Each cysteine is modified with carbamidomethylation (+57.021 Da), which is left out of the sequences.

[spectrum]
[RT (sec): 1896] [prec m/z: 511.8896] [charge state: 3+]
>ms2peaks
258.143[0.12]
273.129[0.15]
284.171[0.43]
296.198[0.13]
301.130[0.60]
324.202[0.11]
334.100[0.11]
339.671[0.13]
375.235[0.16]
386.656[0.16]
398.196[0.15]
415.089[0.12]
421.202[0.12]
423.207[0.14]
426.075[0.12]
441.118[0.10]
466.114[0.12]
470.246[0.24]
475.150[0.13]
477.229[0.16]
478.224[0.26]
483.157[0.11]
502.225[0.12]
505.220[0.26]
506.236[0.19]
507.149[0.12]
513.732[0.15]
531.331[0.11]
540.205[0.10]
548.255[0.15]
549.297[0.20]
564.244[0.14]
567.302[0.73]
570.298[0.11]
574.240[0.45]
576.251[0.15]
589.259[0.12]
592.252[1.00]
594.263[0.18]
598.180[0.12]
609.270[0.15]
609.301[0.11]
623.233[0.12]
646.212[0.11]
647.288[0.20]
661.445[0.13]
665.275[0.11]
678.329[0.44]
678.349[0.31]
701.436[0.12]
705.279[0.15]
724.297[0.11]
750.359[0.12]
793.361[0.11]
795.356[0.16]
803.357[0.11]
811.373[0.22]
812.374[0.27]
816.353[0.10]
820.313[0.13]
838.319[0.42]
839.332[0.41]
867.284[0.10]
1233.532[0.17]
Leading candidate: HYGFSMDEPWHK [0.99]
Mods: none
Theoretical neutral mass: 1532.6507 Da
From protein: UvrABC system protein A (uvrA, A0A0H3CB72)
Protein positions: 336-347
Organism: Caulobacter vibrioides
Assignments:
y(2) 284.17
b(2) 301.13
y(5)-H2O²⁺ 339.67
y(3) 470.25
b(4) 505.22
y(4)-H2O 549.30
y(4) 567.30
b(5)-H2O 574.24
b(5) 592.25
y(5)-H2O 678.33
b(6)-H2O 705.28
y(6)-H2O 793.36
y(6) 811.37
b(7)-H2O 820.31
b(7) 838.32
y(10) 1233.53

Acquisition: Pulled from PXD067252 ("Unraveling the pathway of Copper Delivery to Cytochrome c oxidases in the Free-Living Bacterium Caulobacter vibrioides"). The analysed material came from Caulobacter vibrioides NA1000. The protease here was trypsin. MS/MS acquired on timsTOF Pro.